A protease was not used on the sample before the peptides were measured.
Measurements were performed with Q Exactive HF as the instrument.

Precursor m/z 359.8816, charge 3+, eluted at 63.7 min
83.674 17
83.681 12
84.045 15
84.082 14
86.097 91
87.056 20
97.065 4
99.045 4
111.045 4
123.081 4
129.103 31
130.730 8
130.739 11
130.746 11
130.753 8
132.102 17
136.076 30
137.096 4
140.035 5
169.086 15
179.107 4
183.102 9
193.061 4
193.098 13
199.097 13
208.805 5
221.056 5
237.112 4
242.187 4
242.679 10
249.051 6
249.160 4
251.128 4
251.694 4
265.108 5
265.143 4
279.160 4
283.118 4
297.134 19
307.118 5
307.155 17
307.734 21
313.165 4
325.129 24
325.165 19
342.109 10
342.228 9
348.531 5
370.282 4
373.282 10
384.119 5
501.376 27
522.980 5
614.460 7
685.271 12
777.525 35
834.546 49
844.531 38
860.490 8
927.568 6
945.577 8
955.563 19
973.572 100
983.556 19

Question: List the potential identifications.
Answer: NEGYIKKLL
Conf.: 0.99
Competing matches: none

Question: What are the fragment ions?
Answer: [(84.045, "E-H2O immonium"), (84.082, "K-NH3 immonium"), (86.097, "L/I immonium"), (87.056, "a1"), (132.102, "y1"), (136.076, "Y immonium"), (242.679, "y4-NH3++"), (307.734, "y5++"), (370.282, "internal-IKK"), (373.282, "y3"), (501.376, "y4"), (614.460, "y5"), (777.525, "y6"), (834.546, "y7"), (945.577, "y8-H2O")]